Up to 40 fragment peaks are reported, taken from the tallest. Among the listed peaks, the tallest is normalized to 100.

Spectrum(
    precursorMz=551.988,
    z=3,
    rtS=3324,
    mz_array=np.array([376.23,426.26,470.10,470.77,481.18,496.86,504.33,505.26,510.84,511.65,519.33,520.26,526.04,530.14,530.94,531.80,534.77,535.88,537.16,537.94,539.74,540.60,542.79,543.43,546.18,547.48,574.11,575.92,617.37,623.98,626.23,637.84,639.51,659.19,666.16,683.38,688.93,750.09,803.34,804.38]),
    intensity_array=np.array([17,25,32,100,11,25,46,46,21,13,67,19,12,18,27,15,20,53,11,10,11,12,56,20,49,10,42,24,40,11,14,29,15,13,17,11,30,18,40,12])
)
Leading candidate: (tmt)-MITNNPHLQK(tmt)
Assignment confidence: 0.98
Formula: C67[13C]8H126N18[15N]2O19S
Backbone bonds with an ion: 5 of 9
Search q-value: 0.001
Precursor neutral mass: 1652.942 Da
Order not fixed by the main ion series: M1-T3, P6-H7
Identified fragments: 376.23 is y1; 504.33 is y2; 617.37 is y3; 426.26 is y5^2; 540.60 is y7^2; 803.34 is b5; 519.33 is b7^2; 575.92 is b8^2; 546.18 is prec-H2O^3; 804.38 is b5 M+1

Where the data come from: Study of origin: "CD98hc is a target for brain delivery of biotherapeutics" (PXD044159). organism=Homo sapiens. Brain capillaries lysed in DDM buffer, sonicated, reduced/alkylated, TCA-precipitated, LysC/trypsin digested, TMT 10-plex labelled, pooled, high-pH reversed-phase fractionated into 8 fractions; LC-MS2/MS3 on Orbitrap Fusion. The protease here was trypsin. Data were collected with CID fragmentation on Orbitrap Fusion. The fragment scans are low resolution (about ±0.5 m/z).